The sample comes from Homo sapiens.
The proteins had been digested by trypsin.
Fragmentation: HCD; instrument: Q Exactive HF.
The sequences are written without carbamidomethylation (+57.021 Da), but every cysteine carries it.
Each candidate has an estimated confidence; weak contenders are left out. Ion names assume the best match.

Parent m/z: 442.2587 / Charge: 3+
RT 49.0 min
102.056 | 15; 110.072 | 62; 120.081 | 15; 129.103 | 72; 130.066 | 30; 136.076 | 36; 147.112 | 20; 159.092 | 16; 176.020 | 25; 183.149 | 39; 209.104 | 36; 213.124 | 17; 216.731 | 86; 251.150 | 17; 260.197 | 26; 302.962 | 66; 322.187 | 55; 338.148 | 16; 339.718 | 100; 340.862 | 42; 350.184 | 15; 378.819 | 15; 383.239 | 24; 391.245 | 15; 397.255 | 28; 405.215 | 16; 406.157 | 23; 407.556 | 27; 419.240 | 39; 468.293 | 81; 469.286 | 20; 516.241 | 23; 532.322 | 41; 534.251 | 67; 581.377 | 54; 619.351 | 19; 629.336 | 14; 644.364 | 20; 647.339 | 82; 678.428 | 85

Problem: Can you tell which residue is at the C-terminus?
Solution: K, that is, lysine.

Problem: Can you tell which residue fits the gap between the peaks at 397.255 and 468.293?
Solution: The spacing of 71.038 matches alanine (A), whose residue mass is 71.037.

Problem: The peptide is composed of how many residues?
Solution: The peptide is 11 residues long.

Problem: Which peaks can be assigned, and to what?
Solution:
m/z 147.112: y1
m/z 260.197: y2
m/z 397.255: y3
m/z 468.293: y4
m/z 581.377: y5
m/z 678.428: y6
m/z 339.718: y6²⁺
m/z 405.215: b3
m/z 534.251: b4
m/z 647.339: b5
m/z 129.103: y1-H2O
m/z 516.241: b4-H2O
m/z 209.104: int AH
m/z 251.150: int HI
m/z 322.187: int IAH
m/z 406.157: int FEE
m/z 419.240: int PIAH
m/z 532.322: int PIAHI
m/z 102.056: imm. E
m/z 110.072: imm. H
m/z 120.081: imm. F

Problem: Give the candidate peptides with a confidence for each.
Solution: KFEEIPIAHIK (99%)

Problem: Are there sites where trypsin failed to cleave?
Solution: 1 missed, following K1.